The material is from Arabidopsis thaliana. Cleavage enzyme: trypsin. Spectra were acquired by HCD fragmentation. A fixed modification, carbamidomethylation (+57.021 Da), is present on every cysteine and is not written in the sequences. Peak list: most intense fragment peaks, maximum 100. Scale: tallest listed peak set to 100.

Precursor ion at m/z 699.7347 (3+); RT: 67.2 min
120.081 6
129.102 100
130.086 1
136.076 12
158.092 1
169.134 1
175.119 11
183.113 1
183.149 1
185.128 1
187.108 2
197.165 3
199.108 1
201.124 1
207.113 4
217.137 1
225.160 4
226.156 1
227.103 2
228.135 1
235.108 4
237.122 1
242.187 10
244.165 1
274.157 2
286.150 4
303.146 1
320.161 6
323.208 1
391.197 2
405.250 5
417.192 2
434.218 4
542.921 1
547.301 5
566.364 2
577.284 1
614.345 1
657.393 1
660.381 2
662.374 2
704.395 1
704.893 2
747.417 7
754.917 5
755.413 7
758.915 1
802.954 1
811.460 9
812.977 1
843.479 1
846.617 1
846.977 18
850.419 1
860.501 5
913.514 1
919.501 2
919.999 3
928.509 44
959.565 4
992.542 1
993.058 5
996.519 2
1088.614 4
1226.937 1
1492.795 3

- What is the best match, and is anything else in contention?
  1. LKYALTYREVISILMQR, 0.99

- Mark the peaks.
  928.509 -> y15++, 846.977 -> y14++, 136.076 -> Imm-Y, 175.119 -> y1, 242.187 -> b2, 811.460 -> y13++, 755.413 -> y12++ 13C, 747.417 -> y6, 860.501 -> y7, 405.250 -> b3, 754.917 -> y12++, 547.301 -> y4, 434.218 -> y3, 1088.614 -> y9, 235.108 -> YA internal, 286.150 -> y2-NH3, 207.113 -> YA-CO internal, 225.160 -> b2-NH3, 959.565 -> y8, 919.999 -> y15-NH3++, 417.192 -> y3-NH3, 660.381 -> y5, 274.157 -> y4++, 919.501 -> y15-H2O++, 843.479 -> y7-NH3, 802.954 -> y13-NH3++, 183.113 -> IS-H2O internal, 704.395 -> y11++, 614.345 -> y10-NH3++, 158.092 -> y1-NH3, 201.124 -> IS internal, 185.128 -> AL internal

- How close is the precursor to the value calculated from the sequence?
  The computed m/z is 699.7345; the error is therefore +0.3 ppm.

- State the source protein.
  Small ribosomal subunit protein eS4z (RPS4A, Q93VH9), residues 52 to 68 (not unique: other genes encoding it, 9).